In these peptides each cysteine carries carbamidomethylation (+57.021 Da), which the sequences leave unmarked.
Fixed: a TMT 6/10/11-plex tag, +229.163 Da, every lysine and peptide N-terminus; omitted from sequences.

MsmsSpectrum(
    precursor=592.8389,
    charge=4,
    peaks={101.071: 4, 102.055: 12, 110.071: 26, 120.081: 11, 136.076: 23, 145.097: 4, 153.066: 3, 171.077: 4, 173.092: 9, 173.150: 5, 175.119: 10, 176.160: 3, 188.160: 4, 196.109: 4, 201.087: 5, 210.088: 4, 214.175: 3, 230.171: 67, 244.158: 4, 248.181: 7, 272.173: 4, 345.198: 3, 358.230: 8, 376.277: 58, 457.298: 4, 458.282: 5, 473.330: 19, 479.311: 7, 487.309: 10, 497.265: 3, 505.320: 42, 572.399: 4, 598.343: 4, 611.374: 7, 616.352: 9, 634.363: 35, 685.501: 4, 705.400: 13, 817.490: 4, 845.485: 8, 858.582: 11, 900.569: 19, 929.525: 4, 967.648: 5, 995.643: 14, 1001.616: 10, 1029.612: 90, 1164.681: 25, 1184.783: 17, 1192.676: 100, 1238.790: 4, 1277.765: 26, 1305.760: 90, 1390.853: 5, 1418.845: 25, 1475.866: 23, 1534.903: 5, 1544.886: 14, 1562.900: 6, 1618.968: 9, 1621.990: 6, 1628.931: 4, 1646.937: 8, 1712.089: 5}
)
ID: QANKEYLLGSTAEEK
Reliability: very strong, 99%
Modifications: only the fixed ones
Formula: C96[13C]12H177N22[15N]3O33
Calculated mass: 2367.3254 Da
Bonds covered: 12 of 14
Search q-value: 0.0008
Fragment annotation:
imm Q: 101.071
imm E: 102.055
imm Y: 136.076
TA-CO internal: 145.097
TA internal: 173.092
AE internal: 201.087
tag ion: 230.171
y2-H2O^2+: 244.158
b1: 358.230
y1: 376.277
y2-H2O: 487.309
y2: 505.320
y3-H2O: 616.352
y3: 634.363
y4: 705.400
b4: 900.569
a5: 1001.616
b5: 1029.612
a6: 1164.681
b6: 1192.676
a7: 1277.765
b7: 1305.760
a8: 1390.853
b8: 1418.845
b9: 1475.866
a10: 1534.903
b10-H2O: 1544.886
b10: 1562.900

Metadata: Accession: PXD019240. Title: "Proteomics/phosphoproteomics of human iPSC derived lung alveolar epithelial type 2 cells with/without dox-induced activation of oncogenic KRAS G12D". The sample originates from Homo sapiens. Sample details: strain: iPSC line with NKX2-1 GFP and SFTPC tdTomato reporters; material: iPSC-derived alveolar epithelial type 2 cells; genotype: doxycycline-inducible KRAS G12D in AAVS1; extract: whole proteome; tmt mix: doxycycline vs vehicle. Digestion: trypsin. The instrument used was Q Exactive HF-X. Fragment m/z values are singly charged equivalents where a charge could be assigned, and as recorded otherwise.